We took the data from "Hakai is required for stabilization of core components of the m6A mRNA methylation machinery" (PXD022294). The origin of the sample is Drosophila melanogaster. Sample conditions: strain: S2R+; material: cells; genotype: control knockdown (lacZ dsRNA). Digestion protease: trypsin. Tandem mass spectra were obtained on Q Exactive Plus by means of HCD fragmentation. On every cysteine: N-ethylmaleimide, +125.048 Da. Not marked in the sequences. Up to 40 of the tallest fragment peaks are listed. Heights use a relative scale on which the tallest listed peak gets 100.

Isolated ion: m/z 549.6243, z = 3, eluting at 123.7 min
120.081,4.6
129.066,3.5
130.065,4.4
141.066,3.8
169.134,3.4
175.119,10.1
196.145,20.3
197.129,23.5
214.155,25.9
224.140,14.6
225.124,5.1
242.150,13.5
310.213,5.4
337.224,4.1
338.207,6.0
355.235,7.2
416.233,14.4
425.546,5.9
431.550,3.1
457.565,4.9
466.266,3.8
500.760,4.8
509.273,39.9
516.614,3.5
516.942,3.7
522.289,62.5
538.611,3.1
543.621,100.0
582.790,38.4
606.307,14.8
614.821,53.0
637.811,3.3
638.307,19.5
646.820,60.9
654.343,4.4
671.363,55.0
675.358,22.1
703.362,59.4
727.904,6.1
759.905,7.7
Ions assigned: 175.119 [y1 +R], 675.358 [y6], 416.233 [y7^2+ +R], 509.273 [y8^2+ +W], 582.790 [y9^2+ +M[+15.9949]], 646.820 [y10^2+ +Q], 431.550 [y10^3+], 703.362 [y11^2+ +I], 759.905 [y12^2+ +L], 242.150 [b2 +QL], 355.235 [b3 +I], 500.760 [y8-17^2+], 614.821 [y10-64^2+], 638.307 [y10-17^2+], 671.363 [y11-64^2+], 727.904 [y12-64^2+], 224.140 [b2-18], 225.124 [b2-17], 337.224 [b3-18], 338.207 [b3-17], 466.266 [b4-17], 654.343 [b11-18^2+], 214.155 [a2], 543.621 [precursor-18^3+], 129.066 [int(GA)], 120.081 [imm(F)]
ID: QLIQM[+15.9949]WRPQGAFR (secure)
Mods: oxidation on M5 | Chemical formula: C74H115N23O18S | Matched intensity: 78% | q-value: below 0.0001 | Protein match: E3 SUMO-protein ligase RanBP2 (Nup358, A0A0B4K7J2) | Species: Drosophila melanogaster | Neutral mass: 1645.851 Da | Order not fixed by the main ion series: P8-F12